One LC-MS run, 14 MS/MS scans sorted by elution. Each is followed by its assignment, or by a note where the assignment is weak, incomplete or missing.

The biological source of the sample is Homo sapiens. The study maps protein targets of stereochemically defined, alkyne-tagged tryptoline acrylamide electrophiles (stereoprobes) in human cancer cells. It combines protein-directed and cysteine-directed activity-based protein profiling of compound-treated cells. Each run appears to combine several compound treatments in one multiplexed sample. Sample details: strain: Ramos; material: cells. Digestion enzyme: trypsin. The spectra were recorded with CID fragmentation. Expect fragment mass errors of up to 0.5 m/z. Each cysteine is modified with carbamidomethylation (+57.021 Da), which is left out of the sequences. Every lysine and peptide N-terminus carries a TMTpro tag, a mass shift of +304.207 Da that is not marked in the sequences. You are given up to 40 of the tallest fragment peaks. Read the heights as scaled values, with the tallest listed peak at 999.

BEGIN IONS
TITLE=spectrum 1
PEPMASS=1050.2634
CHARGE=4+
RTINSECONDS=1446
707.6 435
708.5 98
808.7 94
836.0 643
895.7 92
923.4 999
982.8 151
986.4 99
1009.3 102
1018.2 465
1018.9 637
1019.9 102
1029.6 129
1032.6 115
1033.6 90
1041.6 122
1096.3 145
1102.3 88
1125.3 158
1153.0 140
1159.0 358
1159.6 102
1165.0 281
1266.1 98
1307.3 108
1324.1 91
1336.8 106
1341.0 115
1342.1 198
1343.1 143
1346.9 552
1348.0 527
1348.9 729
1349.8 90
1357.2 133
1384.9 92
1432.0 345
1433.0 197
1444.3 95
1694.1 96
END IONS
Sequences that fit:
1. KLNSSSSSSSNSSNEREDFDSTSSSSSTPPLQPR | 60%
Peak annotations: {"y6": 707.6, "y6 M+1": 708.5, "y7": 808.7, "b18+++": 836.0, "y8": 895.7, "b20+++": 923.4, "y9": 982.8, "b26+++": 1102.3, "b28+++": 1165.0, "y14": 1432.0, "y14 M+1": 1433.0, "y16": 1694.1}

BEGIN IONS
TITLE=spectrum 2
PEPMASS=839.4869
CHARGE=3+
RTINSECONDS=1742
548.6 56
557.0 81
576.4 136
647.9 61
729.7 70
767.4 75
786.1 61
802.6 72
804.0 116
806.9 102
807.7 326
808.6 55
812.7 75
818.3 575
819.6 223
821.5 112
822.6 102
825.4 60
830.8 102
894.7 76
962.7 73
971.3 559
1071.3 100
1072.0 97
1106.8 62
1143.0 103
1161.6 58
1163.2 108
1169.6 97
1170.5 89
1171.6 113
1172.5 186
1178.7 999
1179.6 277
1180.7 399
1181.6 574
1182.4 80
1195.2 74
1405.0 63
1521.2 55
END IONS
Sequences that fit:
1. AAEPGKLEQVRPQELSR | 90%
Modifications: only the fixed ones
Formula: C97[13C]14H188N28[15N]4O33
Calculated mass: 2515.4368 Da
Peak annotations: {"y9++": 557.0, "b3": 576.4, "y14+++": 647.9, "b9++": 767.4, "b10-H2O++": 807.7, "y14++": 971.3, "y16++": 1071.3, "b14++": 1072.0, "b16++": 1171.6, "b8": 1405.0}

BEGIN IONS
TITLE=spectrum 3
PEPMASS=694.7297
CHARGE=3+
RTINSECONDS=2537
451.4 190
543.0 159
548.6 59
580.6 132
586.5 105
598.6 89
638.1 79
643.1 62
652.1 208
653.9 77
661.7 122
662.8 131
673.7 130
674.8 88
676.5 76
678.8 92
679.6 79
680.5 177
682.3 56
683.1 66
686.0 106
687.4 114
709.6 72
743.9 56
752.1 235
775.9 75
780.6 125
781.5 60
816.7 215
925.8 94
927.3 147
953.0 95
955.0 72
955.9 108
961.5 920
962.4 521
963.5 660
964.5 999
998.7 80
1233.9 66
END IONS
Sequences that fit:
1. AKFESMAEEK | 99%
Modifications: only the fixed ones
Formula: C74[13C]21H155N15[15N]6O27S
Calculated mass: 2081.1649 Da
Peak annotations: {"y1": 451.4, "b4++": 543.0, "y2": 580.6, "b5++": 586.5, "y8++": 638.1, "b6-H2O++": 643.1, "b6++": 652.1, "b7-H2O++": 678.8, "b7++": 687.4, "y3": 709.6, "b8++": 752.1, "y4": 780.6, "y4 M+1": 781.5, "b9++": 816.7, "b3": 955.9, "y6": 998.7}

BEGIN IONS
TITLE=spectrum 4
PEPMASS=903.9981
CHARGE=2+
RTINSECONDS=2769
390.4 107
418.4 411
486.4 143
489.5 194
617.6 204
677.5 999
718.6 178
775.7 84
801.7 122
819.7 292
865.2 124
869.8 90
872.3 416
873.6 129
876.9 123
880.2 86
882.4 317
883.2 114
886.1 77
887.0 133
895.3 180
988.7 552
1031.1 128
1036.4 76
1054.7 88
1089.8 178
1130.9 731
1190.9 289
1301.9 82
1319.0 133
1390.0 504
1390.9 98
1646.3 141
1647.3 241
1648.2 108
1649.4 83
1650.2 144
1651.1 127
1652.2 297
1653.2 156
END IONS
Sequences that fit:
1. LAQTTPVDSALGSSR | 90%
Modifications: only the fixed ones
Formula: C70[13C]7H132N20[15N]2O27
Calculated mass: 1805.9808 Da
Peak annotations: {"a1": 390.4, "b1": 418.4, "b2": 489.5, "b3": 617.6, "y7": 677.5, "b4": 718.6, "b5-H2O": 801.7, "b5": 819.7, "y9-H2O": 873.6, "p-H2O++": 895.3, "y10": 988.7, "y11": 1089.8, "b8": 1130.9, "y12": 1190.9, "y13": 1319.0, "y14": 1390.0, "y14 M+1": 1390.9}

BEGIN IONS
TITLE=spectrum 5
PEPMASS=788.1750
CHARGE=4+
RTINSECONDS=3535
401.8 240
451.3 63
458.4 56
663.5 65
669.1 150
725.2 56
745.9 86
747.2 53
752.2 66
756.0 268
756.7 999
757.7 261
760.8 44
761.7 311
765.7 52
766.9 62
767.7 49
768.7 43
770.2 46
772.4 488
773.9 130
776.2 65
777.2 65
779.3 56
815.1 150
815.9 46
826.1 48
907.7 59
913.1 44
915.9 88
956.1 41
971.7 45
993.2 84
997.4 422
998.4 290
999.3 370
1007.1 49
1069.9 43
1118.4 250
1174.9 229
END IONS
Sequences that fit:
1. ERPDLPPVQYEPVLCSRPTCK | 90%
Modifications: only the fixed ones
Formula: C126[13C]14H227N33[15N]4O40S2
Calculated mass: 3148.6659 Da
Peak annotations: {"b4++": 401.8, "y1": 451.3, "b5++": 458.4, "y8++": 663.5, "b9++": 669.1, "y16+++": 745.9, "y10++": 761.7, "b11++": 815.1, "y11++": 826.1, "y12++": 907.7, "b13++": 913.1, "y13++": 971.7, "y15++": 1069.9, "y16++": 1118.4, "y17++": 1174.9}

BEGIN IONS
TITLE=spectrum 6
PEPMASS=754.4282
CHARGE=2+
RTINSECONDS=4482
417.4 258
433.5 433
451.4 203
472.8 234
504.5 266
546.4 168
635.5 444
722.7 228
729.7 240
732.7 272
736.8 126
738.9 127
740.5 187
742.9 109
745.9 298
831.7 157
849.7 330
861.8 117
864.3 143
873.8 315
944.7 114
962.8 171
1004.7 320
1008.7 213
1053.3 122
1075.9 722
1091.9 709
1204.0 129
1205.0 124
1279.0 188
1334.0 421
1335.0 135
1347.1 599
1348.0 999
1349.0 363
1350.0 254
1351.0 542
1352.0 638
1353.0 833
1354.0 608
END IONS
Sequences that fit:
1. QAMLTLELER | 99%
Modifications: only the fixed ones
Formula: C59[13C]7H115N15[15N]2O20S
Calculated mass: 1506.8401 Da
Peak annotations: {"y3": 417.4, "b1": 433.5, "b2": 504.5, "y4": 546.4, "b3": 635.5, "b5-H2O": 831.7, "b5": 849.7, "y7": 873.8, "b6-H2O": 944.7, "b6": 962.8, "y8": 1004.7, "y9": 1075.9, "b7": 1091.9, "b9": 1334.0, "b9 M+1": 1335.0}

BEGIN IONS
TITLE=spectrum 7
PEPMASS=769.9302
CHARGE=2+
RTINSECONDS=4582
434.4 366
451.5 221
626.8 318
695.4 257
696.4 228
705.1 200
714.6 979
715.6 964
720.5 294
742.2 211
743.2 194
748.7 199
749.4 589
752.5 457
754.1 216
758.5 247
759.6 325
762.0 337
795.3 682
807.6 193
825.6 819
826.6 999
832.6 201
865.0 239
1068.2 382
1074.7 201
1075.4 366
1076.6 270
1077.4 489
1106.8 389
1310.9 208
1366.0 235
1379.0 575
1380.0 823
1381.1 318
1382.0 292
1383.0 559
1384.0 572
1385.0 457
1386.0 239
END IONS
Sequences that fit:
1. EYLDQLNALR | 60%
Peak annotations: {"b1": 434.4, "y6": 714.6, "b4-H2O": 807.6, "b4": 825.6}

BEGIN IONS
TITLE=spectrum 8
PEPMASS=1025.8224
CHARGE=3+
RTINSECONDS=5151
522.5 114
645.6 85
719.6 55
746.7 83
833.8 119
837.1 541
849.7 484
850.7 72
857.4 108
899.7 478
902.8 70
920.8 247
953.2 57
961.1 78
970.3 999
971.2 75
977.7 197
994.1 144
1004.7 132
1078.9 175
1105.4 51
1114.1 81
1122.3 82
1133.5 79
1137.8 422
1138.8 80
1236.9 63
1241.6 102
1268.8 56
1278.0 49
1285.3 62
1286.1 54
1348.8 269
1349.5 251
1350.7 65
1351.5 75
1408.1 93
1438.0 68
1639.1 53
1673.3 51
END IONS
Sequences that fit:
1. LQVTSSPNCTDMSNVCQPTEFISR | 90%
Modifications: only the fixed ones
Formula: C121[13C]7H208N34[15N]2O45S3
Calculated mass: 3074.4432 Da
Peak annotations: {"y4": 522.5, "b3": 645.6, "y12++": 719.6, "b4": 746.7, "b5": 833.8, "y7": 849.7, "y7 M+1": 850.7, "b6-H2O": 902.8, "b6 or b14++": 920.8, "b15-H2O++": 961.1, "b15++": 970.3, "y8": 977.7, "y18++": 1078.9, "b17-H2O++": 1105.4, "b17++": 1114.1, "y19++": 1122.3, "y9": 1137.8, "y9 M+1": 1138.8, "y10": 1236.9, "b20-H2O++": 1268.8, "b20++": 1278.0, "b21++": 1351.5, "b22++": 1408.1, "y12": 1438.0, "b12": 1639.1}

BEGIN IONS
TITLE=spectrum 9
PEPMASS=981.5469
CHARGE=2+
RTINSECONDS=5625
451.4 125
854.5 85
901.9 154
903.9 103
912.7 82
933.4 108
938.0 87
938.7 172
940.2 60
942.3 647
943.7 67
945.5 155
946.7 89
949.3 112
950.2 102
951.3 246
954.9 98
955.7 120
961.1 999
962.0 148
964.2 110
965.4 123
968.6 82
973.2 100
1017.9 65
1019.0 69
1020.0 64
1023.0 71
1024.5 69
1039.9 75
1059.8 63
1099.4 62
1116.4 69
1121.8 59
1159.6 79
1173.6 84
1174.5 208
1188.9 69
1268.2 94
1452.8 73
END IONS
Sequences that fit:
1. EDLLQNPYFSK | 90%
Modifications: only the fixed ones
Formula: C78[13C]14H142N16[15N]4O26
Calculated mass: 1961.0755 Da
Peak annotations: {"y1": 451.4, "y5": 945.5, "y5 M+1": 946.7, "y6": 1059.8}

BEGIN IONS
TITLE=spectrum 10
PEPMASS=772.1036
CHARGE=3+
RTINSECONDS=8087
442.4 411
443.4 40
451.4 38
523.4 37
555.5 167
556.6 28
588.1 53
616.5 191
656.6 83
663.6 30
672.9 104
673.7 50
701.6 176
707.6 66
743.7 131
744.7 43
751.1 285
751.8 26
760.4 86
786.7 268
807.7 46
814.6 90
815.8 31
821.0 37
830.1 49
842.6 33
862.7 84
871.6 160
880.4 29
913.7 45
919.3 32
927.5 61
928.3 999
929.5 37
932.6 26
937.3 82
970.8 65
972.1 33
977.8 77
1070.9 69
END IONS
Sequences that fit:
1. QLQEELEGLGVASTLPGLR | 99%
Modifications: only the fixed ones
Formula: C95[13C]7H173N25[15N]2O33
Calculated mass: 2313.2865 Da
Peak annotations: {"y4": 442.4, "y4 M+1": 443.4, "y5": 555.5, "y5 M+1": 556.6, "b8++": 616.5, "y6": 656.6, "b9++": 672.9, "b10++": 701.6, "y7": 743.7, "y7 M+1": 744.7, "b11++": 751.1, "b12++": 786.7, "y8": 814.6, "y8 M+1": 815.8, "b13++": 830.1, "b14-H2O++": 871.6, "y9": 913.7, "b15-H2O++": 928.3, "b5": 932.6, "b15++": 937.3, "y10": 970.8, "b18++": 1070.9}

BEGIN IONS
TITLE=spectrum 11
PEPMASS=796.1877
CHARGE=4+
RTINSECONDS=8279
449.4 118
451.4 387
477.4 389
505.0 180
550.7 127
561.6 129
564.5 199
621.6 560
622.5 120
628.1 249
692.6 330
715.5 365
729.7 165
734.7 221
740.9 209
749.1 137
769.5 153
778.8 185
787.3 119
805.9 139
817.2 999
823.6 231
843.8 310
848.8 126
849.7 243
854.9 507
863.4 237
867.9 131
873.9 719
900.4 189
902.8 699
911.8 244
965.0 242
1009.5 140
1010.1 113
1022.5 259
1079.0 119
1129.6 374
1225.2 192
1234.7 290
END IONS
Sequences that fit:
1. GDTHPLTLDEILDETQHLDIGLK | 99%
Modifications: only the fixed ones
Formula: C128[13C]14H231N31[15N]4O46
Calculated mass: 3180.7164 Da
Peak annotations: {"a2": 449.4, "y1": 451.4, "b2": 477.4, "y7++": 550.7, "y2": 564.5, "y3": 621.6, "y3 M+1": 622.5, "b9++": 628.1, "b10++": 692.6, "b4": 715.5, "y10++": 729.7, "y4": 734.7, "b11++": 749.1, "y11++": 787.3, "b12++": 805.9, "b19+++": 817.2, "y19+++": 823.6, "y12++": 843.8, "y5": 849.7, "b20+++": 854.9, "b13++": 863.4, "b21+++": 873.9, "y13++": 900.4, "y21+++": 902.8, "y14++": 965.0, "y15++": 1022.5, "y16++": 1079.0, "y17++": 1129.6}

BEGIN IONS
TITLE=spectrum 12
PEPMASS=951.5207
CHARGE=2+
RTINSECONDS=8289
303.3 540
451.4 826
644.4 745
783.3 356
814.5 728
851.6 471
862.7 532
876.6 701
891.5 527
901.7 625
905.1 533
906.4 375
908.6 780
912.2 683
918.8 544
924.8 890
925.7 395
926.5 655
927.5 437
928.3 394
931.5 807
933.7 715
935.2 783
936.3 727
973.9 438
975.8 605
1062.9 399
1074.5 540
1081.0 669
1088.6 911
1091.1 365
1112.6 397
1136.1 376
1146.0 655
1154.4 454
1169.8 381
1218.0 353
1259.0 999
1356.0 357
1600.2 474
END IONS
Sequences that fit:
1. EIWELIGIPEDQR | 99%
Modifications: only the fixed ones
Formula: C80[13C]7H137N19[15N]2O26
Calculated mass: 1901.0219 Da
Peak annotations: {"y2": 303.3, "y5": 644.4, "y7": 814.5, "b4": 862.7, "b5": 975.8, "b7": 1146.0, "y10": 1169.8, "b8": 1259.0, "y11 or b9": 1356.0}

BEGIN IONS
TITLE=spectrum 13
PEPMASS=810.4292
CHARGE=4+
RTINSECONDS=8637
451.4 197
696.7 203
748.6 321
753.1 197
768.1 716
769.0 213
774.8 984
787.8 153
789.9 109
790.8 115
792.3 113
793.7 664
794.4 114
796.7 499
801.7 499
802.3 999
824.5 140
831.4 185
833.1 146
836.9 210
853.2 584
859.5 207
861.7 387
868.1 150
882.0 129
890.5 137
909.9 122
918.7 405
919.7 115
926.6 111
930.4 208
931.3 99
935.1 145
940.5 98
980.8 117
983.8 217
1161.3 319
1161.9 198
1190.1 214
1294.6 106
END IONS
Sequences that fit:
1. VESGALGPEENFLSLDDILMSHEK | 99%
Modifications: only the fixed ones
Formula: C130[13C]14H230N30[15N]4O47S
Calculated mass: 3237.6724 Da
Peak annotations: {"y1": 451.4, "y9++": 696.7, "b5": 748.6, "y10++": 753.1, "b12++": 768.1, "y17+++": 774.8, "y18+++": 793.7, "y11++": 796.7, "b13++": 824.5, "y19+++": 831.4, "y12++": 853.2, "b6": 861.7, "b14++": 868.1, "b7": 918.7, "b7 M+1": 919.7, "y13++": 926.6, "y14++": 983.8, "y17++": 1161.3, "y7": 1161.9, "y18++": 1190.1}

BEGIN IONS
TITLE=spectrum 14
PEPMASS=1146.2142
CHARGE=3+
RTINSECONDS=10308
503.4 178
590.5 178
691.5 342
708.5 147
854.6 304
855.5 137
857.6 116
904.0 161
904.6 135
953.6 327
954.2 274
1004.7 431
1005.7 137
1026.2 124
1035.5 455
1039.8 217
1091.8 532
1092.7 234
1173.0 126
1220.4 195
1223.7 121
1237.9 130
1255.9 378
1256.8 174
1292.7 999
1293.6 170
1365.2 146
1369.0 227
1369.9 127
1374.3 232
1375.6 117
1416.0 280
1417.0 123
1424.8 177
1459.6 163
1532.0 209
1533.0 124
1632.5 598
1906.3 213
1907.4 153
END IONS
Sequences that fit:
1. YEEMFSPNIEDFVYITDNAYTSSQIR | 90%
Modifications: only the fixed ones
Formula: C148[13C]7H227N33[15N]2O51S
Calculated mass: 3435.6141 Da
Peak annotations: {"y4": 503.4, "y5": 590.5, "y6": 691.5, "b3-H2O or b9++": 708.5, "y7": 854.6, "y7 M+1": 855.5, "b4": 857.6, "b13++": 953.6, "b5": 1004.7, "b5 M+1": 1005.7, "b14-H2O++": 1026.2, "y9": 1039.8, "b6 or b15++": 1091.8, "y11-H2O": 1237.9, "y11": 1255.9, "y12": 1369.0, "y12 M+1": 1369.9, "b9": 1416.0, "b9 M+1": 1417.0, "y13": 1532.0, "y13 M+1": 1533.0, "b13": 1906.3, "b13 M+1": 1907.4}